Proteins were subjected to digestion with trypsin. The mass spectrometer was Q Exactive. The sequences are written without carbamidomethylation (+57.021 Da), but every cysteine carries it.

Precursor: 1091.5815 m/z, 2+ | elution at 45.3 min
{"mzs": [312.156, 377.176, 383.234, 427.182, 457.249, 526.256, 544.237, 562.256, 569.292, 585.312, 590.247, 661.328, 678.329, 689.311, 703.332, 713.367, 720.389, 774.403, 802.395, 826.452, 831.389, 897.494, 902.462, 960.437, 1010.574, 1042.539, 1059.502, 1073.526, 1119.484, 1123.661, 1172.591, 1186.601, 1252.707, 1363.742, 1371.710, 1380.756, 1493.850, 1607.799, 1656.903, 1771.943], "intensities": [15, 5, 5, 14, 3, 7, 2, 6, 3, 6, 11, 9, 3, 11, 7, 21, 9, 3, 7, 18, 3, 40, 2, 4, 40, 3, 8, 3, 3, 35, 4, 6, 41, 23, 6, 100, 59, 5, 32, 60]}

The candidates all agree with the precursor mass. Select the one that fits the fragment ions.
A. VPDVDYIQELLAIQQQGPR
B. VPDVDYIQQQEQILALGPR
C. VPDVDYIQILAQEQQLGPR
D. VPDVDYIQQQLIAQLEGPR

Best fit: A

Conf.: confident, 99%
Fragment assignments: y4 457.249; y5 +Q 585.312; y6 +Q 713.367; y7 +I 826.452; y8 +A 897.494; y9 +L 1010.574; y10 +L 1123.661; y11 +E 1252.707; y12 +Q 1380.756; y13 +I 1493.850; y14 +Y 1656.903; y15 +D 1771.943; b3 +VPD 312.156; b5 +VD 526.256; b6 +Y 689.311; b7 +I 802.395; b9 +QE 1059.502; b10 +L 1172.591; y12-NH3 1363.742; a7 774.403; internal PDVD 427.182; internal PDVDY 590.247; internal PDVDYI 703.332